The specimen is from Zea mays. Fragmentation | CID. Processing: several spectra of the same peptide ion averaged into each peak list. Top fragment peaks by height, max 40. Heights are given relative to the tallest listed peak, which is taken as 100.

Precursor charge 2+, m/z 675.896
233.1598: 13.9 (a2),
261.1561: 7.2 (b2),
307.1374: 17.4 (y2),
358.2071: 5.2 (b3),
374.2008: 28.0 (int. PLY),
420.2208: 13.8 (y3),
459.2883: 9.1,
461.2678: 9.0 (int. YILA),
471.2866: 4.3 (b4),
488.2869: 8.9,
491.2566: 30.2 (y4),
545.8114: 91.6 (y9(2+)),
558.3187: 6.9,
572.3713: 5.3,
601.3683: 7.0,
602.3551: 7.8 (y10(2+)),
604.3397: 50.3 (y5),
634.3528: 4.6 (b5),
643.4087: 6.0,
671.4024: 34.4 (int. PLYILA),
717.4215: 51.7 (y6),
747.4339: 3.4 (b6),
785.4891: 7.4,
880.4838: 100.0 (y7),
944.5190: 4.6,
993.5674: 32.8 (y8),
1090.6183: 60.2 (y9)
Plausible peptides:
1. FLPLYILAIC[+57.0215]K, 99%
Modifications: carbamidomethylation on C10
Molecular formula: C67H107N13O14S
Share of listed intensity explained: 91%
Backbone bonds with an ion: 9 of 10
Stretches of unproven order: C10-K11